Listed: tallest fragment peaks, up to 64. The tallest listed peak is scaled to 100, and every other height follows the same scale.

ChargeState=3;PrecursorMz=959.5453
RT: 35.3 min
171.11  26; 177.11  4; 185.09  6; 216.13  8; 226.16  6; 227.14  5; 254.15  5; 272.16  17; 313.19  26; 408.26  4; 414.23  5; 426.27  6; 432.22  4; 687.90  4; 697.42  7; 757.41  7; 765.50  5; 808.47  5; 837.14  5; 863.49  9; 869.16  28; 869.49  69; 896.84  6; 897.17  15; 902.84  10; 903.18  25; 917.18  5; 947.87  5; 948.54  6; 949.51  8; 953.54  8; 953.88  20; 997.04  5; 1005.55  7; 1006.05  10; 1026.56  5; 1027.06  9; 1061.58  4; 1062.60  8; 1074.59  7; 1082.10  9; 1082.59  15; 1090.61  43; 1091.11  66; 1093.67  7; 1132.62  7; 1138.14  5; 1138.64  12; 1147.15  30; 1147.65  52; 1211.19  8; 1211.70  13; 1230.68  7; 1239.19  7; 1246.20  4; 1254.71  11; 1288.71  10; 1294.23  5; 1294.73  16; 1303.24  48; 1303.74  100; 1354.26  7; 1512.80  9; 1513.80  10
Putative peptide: GLTPSKIGIILRDSHGVAQVRFVNGNK
Probability correct: 0.90
Mods: none; Elemental formula: C127H214N40O36; Calculated monoisotopic mass: 2875.6144 Da; Precursor error: -0.1 ppm; Explained intensity: 82%; From protein: Small ribosomal subunit protein uS15 (RpS13, Q03334); Position in protein: 44-70; Order not shown by the fragments: G1-L2, G8-I9, I10-D13, S14-H15, G16-V17, Q19-V23, N24-K27
Fragment assignments:
171.11  b2
254.15  b3-H2O
272.16  b3
313.19  internal PSK
414.23  internal TPSK
426.27  internal PSKI
432.22  y4
697.42  b7
869.16  y24+++
869.49  y24+++ isotope
902.84  y25+++
903.18  y25+++ isotope
953.54  precursor-H2O+++
953.88  precursor-NH3+++
997.04  y18-NH3++
1005.55  y18++
1006.05  y18++ isotope
1061.58  y9
1082.10  y20-NH3++
1082.59  y20-NH3++ isotope
1090.61  y20++
1091.11  y20++ isotope
1132.62  y10
1138.14  y21-H2O++
1138.64  y21-NH3++
1147.15  y21++
1147.65  y21++ isotope
1211.19  y22++
1211.70  y22++ isotope
1246.20  y23-NH3++
1254.71  y23++
1288.71  y12
1294.23  y24-H2O++
1294.73  y24-NH3++
1303.24  y24++
1303.74  y24++ isotope
1512.80  y14
1513.80  y14 isotope

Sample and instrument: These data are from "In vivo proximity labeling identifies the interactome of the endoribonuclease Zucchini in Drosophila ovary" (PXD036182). Sampled organism(s): Drosophila melanogaster. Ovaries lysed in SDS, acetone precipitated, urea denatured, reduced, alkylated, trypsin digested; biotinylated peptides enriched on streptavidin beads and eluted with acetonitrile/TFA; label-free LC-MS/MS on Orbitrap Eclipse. Sample conditions: material: ovary; genotype: transgenic Zucchini-TurboID; treatment: bait: Zucchini-TurboID; extract: streptavidin-enriched biotinylated peptides. For digestion, trypsin was used. Recorded with HCD fragmentation (instrument: Orbitrap Eclipse).